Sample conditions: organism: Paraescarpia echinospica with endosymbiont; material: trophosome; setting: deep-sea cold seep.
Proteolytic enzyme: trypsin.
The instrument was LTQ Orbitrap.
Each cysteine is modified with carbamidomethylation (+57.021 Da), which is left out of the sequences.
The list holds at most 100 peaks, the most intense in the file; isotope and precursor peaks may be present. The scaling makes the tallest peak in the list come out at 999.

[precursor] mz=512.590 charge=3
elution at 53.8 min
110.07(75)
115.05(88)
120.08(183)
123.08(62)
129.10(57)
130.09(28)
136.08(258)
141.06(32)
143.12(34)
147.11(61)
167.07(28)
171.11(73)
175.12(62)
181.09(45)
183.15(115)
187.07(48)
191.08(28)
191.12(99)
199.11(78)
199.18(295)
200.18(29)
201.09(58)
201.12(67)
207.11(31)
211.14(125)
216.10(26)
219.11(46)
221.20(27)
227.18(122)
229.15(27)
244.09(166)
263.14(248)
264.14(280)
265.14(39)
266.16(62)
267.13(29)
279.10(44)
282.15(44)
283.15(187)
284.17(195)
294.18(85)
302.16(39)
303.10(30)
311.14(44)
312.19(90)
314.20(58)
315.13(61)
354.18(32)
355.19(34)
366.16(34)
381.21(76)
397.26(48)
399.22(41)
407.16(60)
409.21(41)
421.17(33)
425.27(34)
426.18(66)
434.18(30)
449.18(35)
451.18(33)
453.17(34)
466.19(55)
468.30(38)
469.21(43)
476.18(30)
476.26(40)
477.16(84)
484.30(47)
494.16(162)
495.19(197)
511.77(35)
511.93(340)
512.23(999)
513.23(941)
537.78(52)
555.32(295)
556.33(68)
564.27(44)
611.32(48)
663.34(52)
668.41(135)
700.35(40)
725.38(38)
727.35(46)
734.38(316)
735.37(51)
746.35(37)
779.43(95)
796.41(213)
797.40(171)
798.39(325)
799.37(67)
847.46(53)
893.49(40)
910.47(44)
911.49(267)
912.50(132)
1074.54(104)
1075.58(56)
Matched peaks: 147.11: y1, 284.17: y2, 397.26: y3, 468.30: y4, 555.32: y5, 668.41: y6, 911.49: y8, 1074.54: y9, 537.78: y9++, 611.32: y10++, 115.05: b2, 244.09: b3, 315.13: b4, 129.10: y1-H2O, 130.09: y1-NH3, 266.16: y2-H2O, 779.43: y7-NH3, 893.49: y8-H2O, 216.10: a3, 110.07: Imm-H, 120.08: Imm-F, 136.08: Imm-Y, 556.33: y5 M+1, 912.50: y8 M+1
Call: GGEAFYDQISALHK [secure, 99%]
Mods: none
Molecular formula: C69H102N18O22
Theoretical neutral mass: 1534.7416 Da
Intensity explained: 25%
Cleavages seen: 11 of 13